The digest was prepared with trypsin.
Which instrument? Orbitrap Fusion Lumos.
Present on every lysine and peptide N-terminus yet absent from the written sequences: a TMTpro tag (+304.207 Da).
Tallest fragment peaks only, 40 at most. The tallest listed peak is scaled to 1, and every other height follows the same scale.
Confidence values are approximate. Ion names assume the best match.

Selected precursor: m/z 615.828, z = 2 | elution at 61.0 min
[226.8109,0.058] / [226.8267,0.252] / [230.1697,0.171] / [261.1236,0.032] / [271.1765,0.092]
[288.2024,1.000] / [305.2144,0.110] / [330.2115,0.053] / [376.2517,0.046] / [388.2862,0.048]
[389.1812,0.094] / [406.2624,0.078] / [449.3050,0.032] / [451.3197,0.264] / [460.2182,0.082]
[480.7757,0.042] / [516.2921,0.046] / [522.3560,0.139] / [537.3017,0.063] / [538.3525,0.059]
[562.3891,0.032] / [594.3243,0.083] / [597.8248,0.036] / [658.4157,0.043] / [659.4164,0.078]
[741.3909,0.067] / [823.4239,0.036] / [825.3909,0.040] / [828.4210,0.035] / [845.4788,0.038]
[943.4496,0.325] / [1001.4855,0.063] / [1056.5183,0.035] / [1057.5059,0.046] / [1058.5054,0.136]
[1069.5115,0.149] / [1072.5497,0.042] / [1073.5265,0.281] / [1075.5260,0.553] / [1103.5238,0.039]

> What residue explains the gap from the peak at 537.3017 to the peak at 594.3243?
The gap comes to 57.0226. The residue that fits is glycine (G), residue mass 57.0215.

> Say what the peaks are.
271.1765 (y(2)-NH3); 288.2024 (y(2)); 305.2144 (cleaved tag); 406.2624 (b(1)); 537.3017 (b(2)); 594.3243 (b(3)); 741.3909 (b(4)); 825.3909 (y(7)); 828.4210 (b(5)); 943.4496 (b(6))

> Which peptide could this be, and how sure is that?
TMGFSDLR
How sure: firm, 99%

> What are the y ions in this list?
y2 and y7.

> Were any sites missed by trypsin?
It has none.

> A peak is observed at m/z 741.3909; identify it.
m/z 741.3909 = b(4); the first 4 residues (TMGF), charge 1+.